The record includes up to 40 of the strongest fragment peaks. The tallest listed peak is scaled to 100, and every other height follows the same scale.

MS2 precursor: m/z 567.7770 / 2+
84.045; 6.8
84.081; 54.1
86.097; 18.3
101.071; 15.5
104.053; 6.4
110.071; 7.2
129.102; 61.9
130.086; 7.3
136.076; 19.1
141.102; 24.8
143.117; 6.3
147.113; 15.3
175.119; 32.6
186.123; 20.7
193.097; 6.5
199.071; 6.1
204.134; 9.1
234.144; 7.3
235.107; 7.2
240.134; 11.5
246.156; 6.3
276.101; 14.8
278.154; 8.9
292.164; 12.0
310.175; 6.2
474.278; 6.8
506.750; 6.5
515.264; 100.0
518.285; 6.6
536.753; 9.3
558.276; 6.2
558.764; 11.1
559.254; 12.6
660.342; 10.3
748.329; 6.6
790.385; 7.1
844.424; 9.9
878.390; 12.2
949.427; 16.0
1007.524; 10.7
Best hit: K(cam)ADEVQEMK (confidence 50%); else (cam)-KADEVQEMK (confidence 40%)
Localization is not certain.
Assigned peaks (best match):
  147.113 y1
  278.154 y2
  878.390 y7
  949.427 y8
  129.102 y1-18
  130.086 y1-17
  240.134 b2-17
  558.764 prec-18^2
  559.254 prec-17^2
  84.045 Imm-E-18
  84.081 Imm-K-17
  101.071 Imm-Q
  104.053 Imm-M

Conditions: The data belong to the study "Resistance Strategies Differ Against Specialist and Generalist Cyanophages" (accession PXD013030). Enzyme: trypsin. For these measurements the instrument was Q Exactive and fragmentation was done by HCD.